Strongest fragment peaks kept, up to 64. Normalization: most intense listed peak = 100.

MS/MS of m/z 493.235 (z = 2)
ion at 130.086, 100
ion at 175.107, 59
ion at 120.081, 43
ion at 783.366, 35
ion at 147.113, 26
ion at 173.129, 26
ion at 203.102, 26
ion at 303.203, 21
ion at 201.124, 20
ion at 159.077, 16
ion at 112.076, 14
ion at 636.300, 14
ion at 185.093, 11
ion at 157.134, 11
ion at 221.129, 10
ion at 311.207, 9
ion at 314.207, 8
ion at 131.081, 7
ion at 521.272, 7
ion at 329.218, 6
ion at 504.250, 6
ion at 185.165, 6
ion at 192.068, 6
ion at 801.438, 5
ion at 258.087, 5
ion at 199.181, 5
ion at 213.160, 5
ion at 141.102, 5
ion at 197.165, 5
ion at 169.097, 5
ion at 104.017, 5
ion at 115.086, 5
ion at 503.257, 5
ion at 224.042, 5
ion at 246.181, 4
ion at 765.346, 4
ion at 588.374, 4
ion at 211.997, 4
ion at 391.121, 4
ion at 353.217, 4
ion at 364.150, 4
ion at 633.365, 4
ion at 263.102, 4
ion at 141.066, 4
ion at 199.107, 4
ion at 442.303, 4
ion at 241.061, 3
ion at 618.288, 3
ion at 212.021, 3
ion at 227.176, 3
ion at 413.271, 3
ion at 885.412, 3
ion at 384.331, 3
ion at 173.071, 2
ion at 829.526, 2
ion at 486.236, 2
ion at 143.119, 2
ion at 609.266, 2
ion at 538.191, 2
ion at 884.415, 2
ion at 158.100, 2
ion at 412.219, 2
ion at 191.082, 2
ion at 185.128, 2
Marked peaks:
  147.11 y1 +K
  246.18 y2 +V
  303.20 y3 +G
  521.27 y4 +W[Dioxidation]
  636.30 y5 +D
  783.37 y6 +F
  884.42 y7 +T
  203.10 b2 +TT
  130.09 y1-NH3
  504.25 y4-NH3
  618.29 y5-H2O
  185.09 b2-H2O
  175.11 a2
  263.10 internal FD
  364.15 internal TFD
  538.19 internal FDW[Dioxidation]G
  120.08 imm. F
First choice: TTFDW[Dioxidation]GVK
Conf.: 0.90
PTMs: dioxidation on W5
Elemental formula: C45H64N10O15
Calculated mass: 984.4553 Da
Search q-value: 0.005
Protein's organism: Bacillus subtilis
Residues whose order the peaks leave open: none

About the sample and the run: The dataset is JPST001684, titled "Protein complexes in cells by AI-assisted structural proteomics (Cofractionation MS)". The biological source of the sample is Bacillus subtilis subsp. subtilis str. 168. Conditions of this sample: strain: 168. Proteins were proteolysed with trypsin. The instrument used was Q Exactive.